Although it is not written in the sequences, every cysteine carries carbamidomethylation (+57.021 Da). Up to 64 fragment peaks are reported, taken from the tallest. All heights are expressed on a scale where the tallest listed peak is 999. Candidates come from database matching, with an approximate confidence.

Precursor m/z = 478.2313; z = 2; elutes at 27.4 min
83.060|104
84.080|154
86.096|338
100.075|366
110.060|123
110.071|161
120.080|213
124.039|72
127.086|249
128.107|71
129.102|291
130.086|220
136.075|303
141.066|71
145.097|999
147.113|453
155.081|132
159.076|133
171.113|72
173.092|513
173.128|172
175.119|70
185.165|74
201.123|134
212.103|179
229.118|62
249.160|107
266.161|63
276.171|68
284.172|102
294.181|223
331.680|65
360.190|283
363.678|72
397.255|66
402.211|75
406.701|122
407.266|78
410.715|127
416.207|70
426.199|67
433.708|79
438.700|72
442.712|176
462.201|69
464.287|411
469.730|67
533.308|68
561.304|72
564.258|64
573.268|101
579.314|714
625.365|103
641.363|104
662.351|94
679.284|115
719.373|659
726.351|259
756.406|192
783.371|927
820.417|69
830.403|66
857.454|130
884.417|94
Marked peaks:
ion	m/z
y1	147.113
y2	294.181
y3	407.266
y4	464.287
y5	579.314
y6	726.351
y6++	363.678
y7	783.371
y8	884.417
y8++	442.712
b2	173.092
y1-H2O	129.102
y1-NH3	130.086
y2-H2O	276.171
y6-CH4SO	662.351
y6-CH4SO++	331.680
y7-CH4SO	719.373
y8-CH4SO	820.417
y8-CH4SO++	410.715
y8-H2O++	433.708
b2-H2O	155.081
b3-H2O	212.103
a2	145.097
int TG-H2O	141.066
int TG	159.076
int GL	171.113
immonium K-NH3	84.080
immonium L/I	86.096
immonium F	120.080
Shortlist:
  ATGM(ox)N(deam)GLFK, confident, 99%
Mods: oxidation on M4 and deamidation on N5
Molecular formula: C41H66N10O14S
Theoretical neutral mass: 954.4481 Da
Error: -0.0 ppm
Bonds covered: 8 of 8
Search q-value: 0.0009
Source protein: Membrane protein insertase YidC (yidC, A0A2D3L8E2)
Location: 195-203
Species: Prevotella intermedia
Precursor neutral mass: 954.448 Da
Stretches of unproven order: none

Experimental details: Source organism: Prevotella intermedia ATCC 25611 = DSM 20706. Recorded for this sample: strain: ATCC 25611. Protease used: trypsin. Acquired on Orbitrap Fusion Lumos.